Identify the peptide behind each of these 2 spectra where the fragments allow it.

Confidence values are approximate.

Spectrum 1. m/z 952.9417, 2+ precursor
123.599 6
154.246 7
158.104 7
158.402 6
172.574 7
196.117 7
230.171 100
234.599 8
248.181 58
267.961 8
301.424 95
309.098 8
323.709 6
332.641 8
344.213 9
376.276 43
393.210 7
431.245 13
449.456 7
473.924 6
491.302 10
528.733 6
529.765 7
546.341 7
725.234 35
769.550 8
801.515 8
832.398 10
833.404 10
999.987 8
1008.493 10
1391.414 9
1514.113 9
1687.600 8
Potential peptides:
  (+229.16)-NSQGSEM(+15.99)FGDDDK(+229.16) at M+1 80%
  something else 20%
Assigned peaks: 230.171: tag ion, 376.276: y1, 431.245: b2, 833.404: b6 isotope, 491.302: y2, 832.398: b6, 344.213: b1

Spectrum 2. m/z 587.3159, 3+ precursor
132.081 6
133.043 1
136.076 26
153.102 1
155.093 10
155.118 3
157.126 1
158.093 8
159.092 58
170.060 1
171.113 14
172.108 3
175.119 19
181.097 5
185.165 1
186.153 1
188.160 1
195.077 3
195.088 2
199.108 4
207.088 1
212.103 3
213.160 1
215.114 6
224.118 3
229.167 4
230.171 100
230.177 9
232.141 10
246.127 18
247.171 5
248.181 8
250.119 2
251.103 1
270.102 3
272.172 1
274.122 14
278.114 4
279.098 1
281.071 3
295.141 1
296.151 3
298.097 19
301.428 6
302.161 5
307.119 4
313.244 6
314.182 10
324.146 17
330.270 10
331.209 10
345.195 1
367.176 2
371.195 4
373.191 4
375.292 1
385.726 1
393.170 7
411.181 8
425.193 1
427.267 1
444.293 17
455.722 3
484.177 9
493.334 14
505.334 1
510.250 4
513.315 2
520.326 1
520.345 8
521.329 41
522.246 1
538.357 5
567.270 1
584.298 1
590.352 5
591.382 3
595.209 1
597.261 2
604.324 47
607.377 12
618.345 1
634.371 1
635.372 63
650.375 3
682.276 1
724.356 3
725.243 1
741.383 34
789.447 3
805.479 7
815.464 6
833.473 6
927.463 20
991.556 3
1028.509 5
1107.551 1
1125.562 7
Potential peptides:
  K(+229.16)YNPTWHC(+57.02)IVGR 90%
  (+229.16)-KYNPTWHC(+57.02)IVGR 10%
Same sequence; the site is what is uncertain.
Assigned peaks for the first candidate: 230.171: tag ion, 635.372: b3, 159.092: immonium W, 604.324: y5, 521.329: b2, 741.383: y6, 136.076: immonium Y, 927.463: y7, 298.097: internal HC(+57.02), 175.119: y1, 246.127: internal C(+57.02)I-CO, 324.146: internal WH, 444.293: y4, 171.113: internal PT-CO, 493.334: a2, 274.122: internal C(+57.02)I, 607.377: a3, 330.270: a1, 331.209: y3, 232.141: y2, 314.182: y3-NH3, 484.177: internal WHC(+57.02), 158.093: y1-NH3, 411.181: internal HC(+57.02)I, 1125.562: y9, 805.479: a5, 833.473: b5, 215.114: y2-NH3, 815.464: b5-H2O, 181.097: internal PT-H2O, 1028.509: y8, 510.250: internal HC(+57.02)IV, 278.114: internal YN, 199.108: internal PT, 371.195: y6++, 373.191: internal C(+57.02)IV, 724.356: y6-NH3, 455.722: y7-NH3++, 296.151: internal WH-CO, 212.103: internal NP, 270.102: internal HC(+57.02)-CO, 250.119: internal YN-CO, 597.261: internal WHC(+57.02)I, 618.345: b3-NH3, 682.276: internal PTWHC(+57.02), 1107.551: y9-H2O, 425.193: internal TWH, 185.165: internal IV-CO, 213.160: internal IV, 522.246: internal PTWH, 133.043: immonium C(cam), 427.267: y4-NH3

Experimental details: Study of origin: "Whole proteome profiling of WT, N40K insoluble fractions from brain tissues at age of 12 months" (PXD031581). Sample species: Mus musculus. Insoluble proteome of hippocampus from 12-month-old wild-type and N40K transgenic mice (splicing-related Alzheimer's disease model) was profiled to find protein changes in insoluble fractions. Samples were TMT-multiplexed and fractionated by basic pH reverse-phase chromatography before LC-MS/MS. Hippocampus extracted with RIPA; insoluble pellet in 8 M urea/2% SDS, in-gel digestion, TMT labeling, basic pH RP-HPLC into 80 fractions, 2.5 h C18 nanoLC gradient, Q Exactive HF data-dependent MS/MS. Experimental condition: run type: fraction series; material: hippocampus; time: 12 months of age; extract: RIPA-insoluble fraction (8 M urea, 2% SDS); tmt mix: wild type and N40K transgenic; fraction: 15. Peptides were generated by digestion with trypsin. Data were collected with HCD fragmentation on Q Exactive HF.